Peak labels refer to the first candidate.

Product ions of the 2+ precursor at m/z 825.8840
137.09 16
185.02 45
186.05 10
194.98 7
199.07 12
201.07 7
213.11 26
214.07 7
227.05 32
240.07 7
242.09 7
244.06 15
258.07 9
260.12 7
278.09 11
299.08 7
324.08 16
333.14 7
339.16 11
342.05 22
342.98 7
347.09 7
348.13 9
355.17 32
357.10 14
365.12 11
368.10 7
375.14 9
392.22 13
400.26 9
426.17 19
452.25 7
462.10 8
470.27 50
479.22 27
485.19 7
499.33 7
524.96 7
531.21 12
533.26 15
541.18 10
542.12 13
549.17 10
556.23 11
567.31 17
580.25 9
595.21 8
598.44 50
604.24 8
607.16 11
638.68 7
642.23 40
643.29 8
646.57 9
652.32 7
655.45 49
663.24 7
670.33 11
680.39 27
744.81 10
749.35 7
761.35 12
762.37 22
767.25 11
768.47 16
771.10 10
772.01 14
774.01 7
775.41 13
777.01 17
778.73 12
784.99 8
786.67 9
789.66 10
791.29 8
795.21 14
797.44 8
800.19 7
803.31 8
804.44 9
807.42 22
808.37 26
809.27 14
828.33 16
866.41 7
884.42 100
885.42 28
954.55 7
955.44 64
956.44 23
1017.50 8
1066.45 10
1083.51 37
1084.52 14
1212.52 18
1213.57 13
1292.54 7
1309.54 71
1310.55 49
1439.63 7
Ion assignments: y2 299.08; y3 400.26; y4 499.33; y5 556.23; y6 643.29; y9 884.42; y10 955.44; y11 1083.51; y12 1212.52; y13 1309.54; y13(2+) 655.45; y15(2+) 768.47; b2 213.11; b3 342.05; b7 767.25; y9-H2O 866.41; y11-NH3 1066.45; y13-NH3 1292.54; b2-H2O 194.98; b3-H2O 324.08; b7-H2O 749.35; a2 or y1 185.02; y9 isotope 885.42; y10 isotope 956.44; y11 isotope 1084.52; y12 isotope 1213.57; y13 isotope 1310.55
Top hit: DPEPEQAGPSSGVTNR(+10)
Confidence: 99%
Mods: a heavy SILAC label on R16
Monoisotopic mass: 1649.7521 Da
Precursor error: +0.8 ppm
Source protein: Ubiquitin carboxyl-terminal hydrolase 11 (USP11, P51784)
Species: Homo sapiens

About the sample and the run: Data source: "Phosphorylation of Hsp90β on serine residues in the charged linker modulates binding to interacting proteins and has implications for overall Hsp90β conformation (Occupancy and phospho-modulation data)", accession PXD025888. Source species: Homo sapiens. The instrument in this experiment was Orbitrap Fusion. Fragment masses are of low resolution, good to about 0.5 m/z.